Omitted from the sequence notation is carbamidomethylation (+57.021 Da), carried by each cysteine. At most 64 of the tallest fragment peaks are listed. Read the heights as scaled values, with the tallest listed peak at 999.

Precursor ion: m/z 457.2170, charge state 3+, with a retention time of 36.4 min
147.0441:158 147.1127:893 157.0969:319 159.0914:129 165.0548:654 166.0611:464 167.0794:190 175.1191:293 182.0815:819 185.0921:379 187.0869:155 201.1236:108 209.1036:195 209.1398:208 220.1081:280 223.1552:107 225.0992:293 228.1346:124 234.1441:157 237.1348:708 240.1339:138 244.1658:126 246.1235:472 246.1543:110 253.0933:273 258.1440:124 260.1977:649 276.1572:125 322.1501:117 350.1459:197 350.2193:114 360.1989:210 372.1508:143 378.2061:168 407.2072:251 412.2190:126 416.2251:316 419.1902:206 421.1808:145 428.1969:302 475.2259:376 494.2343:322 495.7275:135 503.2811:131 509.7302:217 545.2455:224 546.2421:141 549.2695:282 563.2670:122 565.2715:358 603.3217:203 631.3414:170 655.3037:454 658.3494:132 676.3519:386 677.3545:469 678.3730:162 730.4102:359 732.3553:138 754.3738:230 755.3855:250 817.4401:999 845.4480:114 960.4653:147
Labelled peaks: 182.08 -> y1; 209.10 -> b2; 546.24 -> b5; 428.20 -> b8^2+; 509.73 -> b9^2+; 545.25 -> b10^2+; 419.19 -> b8-H2O^2+
First choice: HAEAHHTAYAVY
Conf.: 0.80
Alternative assignments: none found
Neutral mass: 1368.629 Da

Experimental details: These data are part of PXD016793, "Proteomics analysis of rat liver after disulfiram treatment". Sample: Rattus norvegicus. The sample: strain: Sprague-Dawley; material: liver; treatment: disulfiram; dose: 100 mg/kg body weight; medium: standard diet; time: 12 weeks. Protease: trypsin. The spectra come from Q Exactive, and fragmentation was by HCD.